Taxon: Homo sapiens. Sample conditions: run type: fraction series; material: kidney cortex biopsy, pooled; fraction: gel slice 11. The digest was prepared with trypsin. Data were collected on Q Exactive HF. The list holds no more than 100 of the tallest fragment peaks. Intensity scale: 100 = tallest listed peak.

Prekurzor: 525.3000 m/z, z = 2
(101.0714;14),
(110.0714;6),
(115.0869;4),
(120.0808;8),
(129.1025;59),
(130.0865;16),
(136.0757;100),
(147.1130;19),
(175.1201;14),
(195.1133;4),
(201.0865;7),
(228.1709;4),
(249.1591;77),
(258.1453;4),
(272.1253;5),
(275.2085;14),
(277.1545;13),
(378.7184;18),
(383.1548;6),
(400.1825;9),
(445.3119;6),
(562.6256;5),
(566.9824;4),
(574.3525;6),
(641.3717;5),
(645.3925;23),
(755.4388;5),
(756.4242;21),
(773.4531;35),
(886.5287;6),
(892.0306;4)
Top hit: YLQAEAVKK
P(correct): 90%
Alternative assignments: none in contention
Chemical formula: C48H80N12O14
Theoretical neutral mass: 1048.5917 Da
Error: -5.9 ppm
Backbone bonds with an ion: 7 of 8
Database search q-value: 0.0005
From protein: Sentrin-specific protease 3 (SENP3, Q9H4L4)
Protein positions: 498-506
Organism: Homo sapiens
Precursor neutral mass: 1048.585 Da
Ion assignments: 101.0714 = Imm-Q | 129.1025 = y1-H2O | 130.0865 = y1-NH3 | 136.0757 = Imm-Y | 147.1130 = y1 | 201.0865 = int(AE) | 228.1709 = int(VK) | 249.1591 = a2 | 272.1253 = int(AEA) | 275.2085 = y2 | 277.1545 = b2 | 378.7184 = y7-NH3++ | 400.1825 = int(QAEA) | 445.3119 = y4 | 574.3525 = y5 | 645.3925 = y6 | 755.4388 = y7-H2O | 756.4242 = y7-NH3 | 773.4531 = y7 | 886.5287 = y8